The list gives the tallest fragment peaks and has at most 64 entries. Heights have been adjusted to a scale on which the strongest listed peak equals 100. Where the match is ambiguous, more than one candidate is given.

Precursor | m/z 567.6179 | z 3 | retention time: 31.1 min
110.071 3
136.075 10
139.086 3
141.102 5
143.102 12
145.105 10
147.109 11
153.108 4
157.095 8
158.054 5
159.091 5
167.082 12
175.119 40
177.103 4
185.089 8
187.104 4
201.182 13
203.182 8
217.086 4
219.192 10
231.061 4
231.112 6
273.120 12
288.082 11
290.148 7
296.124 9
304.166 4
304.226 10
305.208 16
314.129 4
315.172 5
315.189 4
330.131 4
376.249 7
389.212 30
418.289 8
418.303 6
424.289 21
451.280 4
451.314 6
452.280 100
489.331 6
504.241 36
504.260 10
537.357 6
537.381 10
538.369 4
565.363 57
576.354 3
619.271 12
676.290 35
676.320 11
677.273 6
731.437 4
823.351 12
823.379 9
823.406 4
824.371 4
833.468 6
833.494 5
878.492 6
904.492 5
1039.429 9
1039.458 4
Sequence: (itraq8)-FLPSEFGN(deam)DVDR
Confidence: 99%
Chemical formula: C69[13C]7H113N18[15N]O25; Monoisotopic mass: 1699.8360 Da; Precursor mass error: -2.4 ppm; Bond coverage: 10 of 11
Fragment assignments: 175.119 -> y1, 231.061 -> internal N(deam)D, 273.120 -> y2-NH3, 288.082 -> internal GN(deam)D, 290.148 -> y2, 330.131 -> y6-NH3++, 389.212 -> y3, 424.289 -> a1, 452.280 -> b1, 504.241 -> y4, 565.363 -> b2, 619.271 -> y5, 676.290 -> y6, 731.437 -> b4-H2O, 823.351 -> y7, 878.492 -> b5, 1039.429 -> y9

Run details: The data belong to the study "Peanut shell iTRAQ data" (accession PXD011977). The sample was prepared from Arachis hypogaea. Sample conditions: run type: fraction series; material: shell; extract: high-pH reversed-phase peptide fraction; itraq channels: mixed treatment conditions. Digestion of the proteins employed trypsin. What were the spectra measured on? TripleTOF 5600.